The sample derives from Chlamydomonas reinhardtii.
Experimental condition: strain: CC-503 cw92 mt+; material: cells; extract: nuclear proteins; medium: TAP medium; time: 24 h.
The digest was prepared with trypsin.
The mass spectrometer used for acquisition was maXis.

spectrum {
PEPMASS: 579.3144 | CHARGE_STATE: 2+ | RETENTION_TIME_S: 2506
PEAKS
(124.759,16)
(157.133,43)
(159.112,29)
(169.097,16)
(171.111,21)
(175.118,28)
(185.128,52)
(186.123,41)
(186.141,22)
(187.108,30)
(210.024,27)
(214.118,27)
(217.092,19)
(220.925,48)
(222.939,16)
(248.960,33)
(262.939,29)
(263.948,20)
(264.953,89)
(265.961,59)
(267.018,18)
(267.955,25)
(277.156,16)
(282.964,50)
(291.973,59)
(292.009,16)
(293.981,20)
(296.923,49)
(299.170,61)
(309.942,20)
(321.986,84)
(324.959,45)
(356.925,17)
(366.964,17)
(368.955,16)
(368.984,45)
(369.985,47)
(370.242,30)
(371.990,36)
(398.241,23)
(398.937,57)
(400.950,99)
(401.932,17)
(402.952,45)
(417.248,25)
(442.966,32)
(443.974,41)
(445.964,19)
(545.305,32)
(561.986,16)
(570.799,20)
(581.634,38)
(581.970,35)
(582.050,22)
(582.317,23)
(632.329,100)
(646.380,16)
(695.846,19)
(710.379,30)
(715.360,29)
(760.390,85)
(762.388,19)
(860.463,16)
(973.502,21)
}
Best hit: LANVQSQLER
Certainty: almost certain
Modified residues: none; Formula: C48H84N16O17; Error: -5.0 ppm; Intensity explained: 24%; Backbone bonds with an ion: 7 of 9; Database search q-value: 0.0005; Protein: ATP-dependent RNA helicase (CHLRE_07g314900v5, A0A2K3DIM4); Residues: 613-622; Species: Chlamydomonas reinhardtii; Neutral mass: 1156.614 Da
Assigned peaks: 157.133 a2, 175.118 y1, 185.128 b2, 299.170 b3, 370.242 a4, 398.241 b4, 417.248 y3, 545.305 y4, 570.799 precursor-NH3++, 632.329 y5, 760.390 y6, 973.502 y8